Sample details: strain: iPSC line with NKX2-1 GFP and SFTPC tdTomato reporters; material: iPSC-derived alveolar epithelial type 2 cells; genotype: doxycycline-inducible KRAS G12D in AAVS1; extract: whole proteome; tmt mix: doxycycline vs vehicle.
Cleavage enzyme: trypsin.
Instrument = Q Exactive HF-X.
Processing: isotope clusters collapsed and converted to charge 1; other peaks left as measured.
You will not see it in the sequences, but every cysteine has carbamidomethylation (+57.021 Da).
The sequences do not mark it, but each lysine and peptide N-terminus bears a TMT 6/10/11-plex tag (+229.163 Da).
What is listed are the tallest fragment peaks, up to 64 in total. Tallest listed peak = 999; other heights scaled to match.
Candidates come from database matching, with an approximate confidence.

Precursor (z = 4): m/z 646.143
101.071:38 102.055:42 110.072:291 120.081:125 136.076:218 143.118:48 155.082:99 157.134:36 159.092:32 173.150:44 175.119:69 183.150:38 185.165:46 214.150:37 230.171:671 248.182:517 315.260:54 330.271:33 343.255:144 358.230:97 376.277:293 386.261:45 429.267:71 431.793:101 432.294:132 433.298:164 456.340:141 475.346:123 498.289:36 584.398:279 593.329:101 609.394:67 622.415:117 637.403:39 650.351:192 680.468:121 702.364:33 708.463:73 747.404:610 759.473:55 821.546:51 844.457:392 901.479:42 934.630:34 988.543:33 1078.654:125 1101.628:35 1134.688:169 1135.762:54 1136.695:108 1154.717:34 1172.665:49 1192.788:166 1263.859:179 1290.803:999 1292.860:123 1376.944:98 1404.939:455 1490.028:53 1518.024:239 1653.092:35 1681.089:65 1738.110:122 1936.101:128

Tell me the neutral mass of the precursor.
Evaluating 4 × (m/z − 1.00728) gives 2580.543 Da.

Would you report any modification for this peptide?
None.

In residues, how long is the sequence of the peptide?
18 residues.

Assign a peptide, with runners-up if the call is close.
LLQPPKGVLLYGPPGCGK
Posterior probability: 99%

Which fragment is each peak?
| m/z | ion |
|---|---|
| 101.071 | immonium Q |
| 136.076 | immonium Y |
| 155.082 | int(GP) |
| 230.171 | whole tag |
| 315.260 | a1 |
| 343.255 | b1 |
| 376.277 | y1 |
| 433.298 | y2 |
| 456.340 | b2 |
| 584.398 | b3 |
| 593.329 | y3 |
| 609.394 | int(PPKG) |
| 650.351 | y4 |
| 708.463 | int(PPKGV) |
| 747.404 | y5 |
| 821.546 | int(PPKGVL) |
| 844.457 | y6 |
| 901.479 | y7 |
| 1135.762 | b6 |
| 1192.788 | b7 |
| 1376.944 | a9 |
| 1404.939 | b9 |
| 1490.028 | a10 |
| 1518.024 | b10 |
| 1653.092 | a11 |
| 1681.089 | b11 |
| 1738.110 | b12 |

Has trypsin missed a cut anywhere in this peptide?
Cleavage did not occur after K6; the total is 1.

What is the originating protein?
Outer mitochondrial transmembrane helix translocase (ATAD1, Q8NBU5), residues 122 to 139.